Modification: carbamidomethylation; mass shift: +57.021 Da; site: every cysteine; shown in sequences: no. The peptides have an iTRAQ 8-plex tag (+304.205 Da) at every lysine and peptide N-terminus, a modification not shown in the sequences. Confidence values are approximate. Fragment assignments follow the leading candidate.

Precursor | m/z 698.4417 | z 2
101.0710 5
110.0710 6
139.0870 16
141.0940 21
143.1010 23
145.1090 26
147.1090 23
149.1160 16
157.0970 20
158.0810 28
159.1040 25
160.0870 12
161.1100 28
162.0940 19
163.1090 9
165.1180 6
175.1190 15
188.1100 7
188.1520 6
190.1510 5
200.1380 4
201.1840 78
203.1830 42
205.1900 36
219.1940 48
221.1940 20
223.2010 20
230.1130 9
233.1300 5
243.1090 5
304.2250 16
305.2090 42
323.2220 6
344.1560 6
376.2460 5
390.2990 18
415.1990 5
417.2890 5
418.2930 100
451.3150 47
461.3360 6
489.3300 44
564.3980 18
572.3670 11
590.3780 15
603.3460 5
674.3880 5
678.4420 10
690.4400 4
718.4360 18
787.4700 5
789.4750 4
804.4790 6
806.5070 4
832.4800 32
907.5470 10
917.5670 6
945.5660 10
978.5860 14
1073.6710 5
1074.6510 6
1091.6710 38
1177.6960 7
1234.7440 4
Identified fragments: 451.3150 y1 +K | 564.3980 y2 +L | 678.4420 y3 +N | 806.5070 y4 +Q | 907.5470 y5 +T | 978.5860 y6 +A | 418.2930 b1 +L | 489.3300 b2 +A | 590.3780 b3 +T | 718.4360 b4 +Q | 832.4800 b5 +N | 945.5660 b6 +L | 789.4750 y4-NH3 | 572.3670 b3-H2O | 390.2990 a1 | 461.3360 a2 | 690.4400 a4 | 804.4790 a5 | 917.5670 a6 | 344.1560 internal TQN | 101.0710 imm Q | 305.2090 tag ion
Proposed sequence: LATQNLK
Estimated confidence: 0.99
Other candidates: n/a
Elemental formula: C48[13C]14H110N16[15N]2O17 | Calculated monoisotopic mass: 1394.8707 Da | Precursor mass error: -1.3 ppm | Bond coverage: 6 of 6 | Protein: Large ribosomal subunit protein uL4c (rpl4, A0T0H9) | Location: 172-178 | Order not shown by the fragments: none

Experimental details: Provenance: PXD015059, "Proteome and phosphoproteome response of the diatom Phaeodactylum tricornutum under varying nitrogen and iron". Source organism: Phaeodactylum tricornutum. The sample: material: cells. The proteins underwent trypsin digestion. MS used: LTQ Orbitrap Velos.